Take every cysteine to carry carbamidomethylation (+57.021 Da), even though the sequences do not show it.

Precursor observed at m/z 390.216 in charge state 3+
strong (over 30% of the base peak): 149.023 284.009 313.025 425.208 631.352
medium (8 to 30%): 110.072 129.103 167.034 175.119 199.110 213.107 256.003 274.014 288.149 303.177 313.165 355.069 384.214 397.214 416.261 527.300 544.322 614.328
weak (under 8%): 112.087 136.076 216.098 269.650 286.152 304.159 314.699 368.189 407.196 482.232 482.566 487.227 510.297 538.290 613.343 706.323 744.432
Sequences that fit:
1) RMHLSQIQR (very high)
Monoisotopic mass: 1167.6295 Da; Backbone bonds with an ion: 7 of 8; Organism: Homo sapiens; Measured neutral mass: 1167.626 Da
Fragment ions: 110.072 [imm. H]; 112.087 [imm. R-NH3]; 175.119 [y1+]; 213.107 [b3++]; 216.098 [int. SQ]; 269.650 [b4++]; 286.152 [y2-NH3+]; 288.149 [b2+]; 303.177 [y2+]; 304.159 [b5-H2O++]; 313.165 [b5++]; 368.189 [b6-H2O++]; 384.214 [precursor-H2O+++]; 397.214 [a3+]; 407.196 [b3-H2O+]; 416.261 [y3+]; 425.208 [b3+]; 510.297 [a4+]; 538.290 [b4+]; 544.322 [y4+]; 613.343 [y5-H2O+]; 614.328 [y5-NH3+]; 631.352 [y5+]; 744.432 [y6+]

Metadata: In terms of species, the sample is from Homo sapiens. Fragmentation type: HCD.